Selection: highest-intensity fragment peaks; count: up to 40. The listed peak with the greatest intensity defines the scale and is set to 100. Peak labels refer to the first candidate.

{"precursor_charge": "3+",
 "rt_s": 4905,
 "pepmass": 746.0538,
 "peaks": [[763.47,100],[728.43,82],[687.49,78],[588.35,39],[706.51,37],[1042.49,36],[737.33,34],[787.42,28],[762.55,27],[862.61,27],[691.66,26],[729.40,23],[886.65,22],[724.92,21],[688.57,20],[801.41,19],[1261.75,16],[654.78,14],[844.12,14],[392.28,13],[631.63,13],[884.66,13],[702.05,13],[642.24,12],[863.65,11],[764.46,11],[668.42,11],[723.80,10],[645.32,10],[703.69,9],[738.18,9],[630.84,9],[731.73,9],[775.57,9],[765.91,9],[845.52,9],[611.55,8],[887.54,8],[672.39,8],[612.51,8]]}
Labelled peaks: y6 = 706.51, y7 = 763.47, y8 = 862.61, y15^2+ = 775.57, b6 = 588.35, b7 = 687.49, b13 = 1261.75, b13^2+ = 631.63, b15^2+ = 737.33, b16^2+ = 765.91, b21^2+ = 1042.49, y8-17 = 845.52, b15-18^2+ = 728.43, b7 M+1 = 688.57, y7 M+1 = 764.46, y8 M+1 = 863.65
Top hit: GGC(cam)EAIVDTGTSLLVGPVEEVK(+6) (90%)
Formula: C89[13C]6H160N24O35S; Share of listed intensity explained: 61%; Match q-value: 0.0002; Order taken from the database: G1-I6, D8-L13, P17-V21

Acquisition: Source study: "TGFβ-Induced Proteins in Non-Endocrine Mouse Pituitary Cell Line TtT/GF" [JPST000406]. In terms of species, the sample is from Mus musculus. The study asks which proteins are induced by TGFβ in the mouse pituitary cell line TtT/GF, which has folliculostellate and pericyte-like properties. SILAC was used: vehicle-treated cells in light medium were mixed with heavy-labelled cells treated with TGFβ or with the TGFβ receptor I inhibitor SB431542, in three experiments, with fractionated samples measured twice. Sample conditions: strain: TtT/GF; material: cultured cells; silac mix: vehicle (light) and SB431542 TGFβ receptor I inhibitor (heavy); fraction: fraction 2. The protease here was trypsin. Instrument = LTQ Orbitrap. The fragment scans are low resolution (about ±0.5 m/z).